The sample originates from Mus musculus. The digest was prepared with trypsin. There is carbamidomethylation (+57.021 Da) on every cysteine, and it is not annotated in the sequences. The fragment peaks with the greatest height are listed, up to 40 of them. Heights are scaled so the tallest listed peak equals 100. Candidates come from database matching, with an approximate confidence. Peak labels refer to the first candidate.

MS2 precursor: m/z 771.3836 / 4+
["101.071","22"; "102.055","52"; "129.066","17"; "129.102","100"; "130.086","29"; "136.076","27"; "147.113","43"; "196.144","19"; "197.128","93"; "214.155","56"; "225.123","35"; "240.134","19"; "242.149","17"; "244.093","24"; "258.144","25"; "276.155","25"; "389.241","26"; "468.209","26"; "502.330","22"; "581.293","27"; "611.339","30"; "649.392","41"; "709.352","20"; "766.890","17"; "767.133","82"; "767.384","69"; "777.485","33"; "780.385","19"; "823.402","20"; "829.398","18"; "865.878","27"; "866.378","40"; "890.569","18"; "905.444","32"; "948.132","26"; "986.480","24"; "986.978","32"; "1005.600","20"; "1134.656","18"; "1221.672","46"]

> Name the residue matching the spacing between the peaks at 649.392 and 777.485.
For a gap of 128.093, the match is lysine (K), with residue mass 128.095.

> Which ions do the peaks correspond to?
a1 101.071, imm. E 102.055, y1-H2O 129.102, y1-NH3 130.086, imm. Y 136.076, y1 147.113, a2 214.155, b2-NH3 225.123, b2 242.149, internal EN 244.093, y2-H2O 258.144, y2 276.155, y3 389.241, b4-NH3 468.209, y4 502.330, b5-NH3 581.293, y10(2+) 611.339, y5 649.392, b6-H2O 709.352, p-H2O(4+) 766.890, p-NH3(4+) 767.133, p-NH3(4+) isotope 767.384, y6 777.485, b14-H2O(2+) 865.878, b14-NH3(2+) 866.378, y7 890.569, y16(2+) 986.480, y16(2+) isotope 986.978, y8 1005.600, y9 1134.656, y10 1221.672

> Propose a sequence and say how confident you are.
QLENLEQQKYDDEDISEDIKFLLEK
Certainty: very high, 99%

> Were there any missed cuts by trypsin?
Cleavage did not occur after K9 and K20; the total is 2.

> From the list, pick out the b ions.
b2.

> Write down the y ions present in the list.
y1, y2, y3, y4, y5, y6, y7, y8, y9, y10 and y16.